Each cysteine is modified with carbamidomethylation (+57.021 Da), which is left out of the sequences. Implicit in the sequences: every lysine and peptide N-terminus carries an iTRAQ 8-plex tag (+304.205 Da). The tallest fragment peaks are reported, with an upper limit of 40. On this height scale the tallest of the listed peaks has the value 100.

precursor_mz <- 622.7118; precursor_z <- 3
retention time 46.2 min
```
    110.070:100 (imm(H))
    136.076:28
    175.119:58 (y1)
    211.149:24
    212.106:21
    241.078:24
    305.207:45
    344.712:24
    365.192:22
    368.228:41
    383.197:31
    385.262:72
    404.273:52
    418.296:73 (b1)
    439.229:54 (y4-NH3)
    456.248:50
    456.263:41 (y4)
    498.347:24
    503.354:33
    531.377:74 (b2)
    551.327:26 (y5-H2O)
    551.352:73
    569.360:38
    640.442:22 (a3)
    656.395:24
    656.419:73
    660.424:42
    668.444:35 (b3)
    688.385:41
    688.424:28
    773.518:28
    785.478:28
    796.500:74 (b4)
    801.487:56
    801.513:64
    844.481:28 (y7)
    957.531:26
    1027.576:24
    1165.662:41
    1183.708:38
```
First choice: LLHQLIFQIPPSR (99%)
Modifications: only the fixed ones | Monoisotopic mass: 1865.1194 Da | Mass error: -3.1 ppm | Taxon: Felis catus | Order not fixed by the main ion series: F7-I9, P10-S12

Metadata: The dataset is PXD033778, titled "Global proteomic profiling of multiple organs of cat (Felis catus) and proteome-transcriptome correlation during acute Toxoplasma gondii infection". Source species: Felis catus. Experimental condition: time: 7 days post-infection. Protein digestion was performed with trypsin. MS/MS acquired on TripleTOF 5600.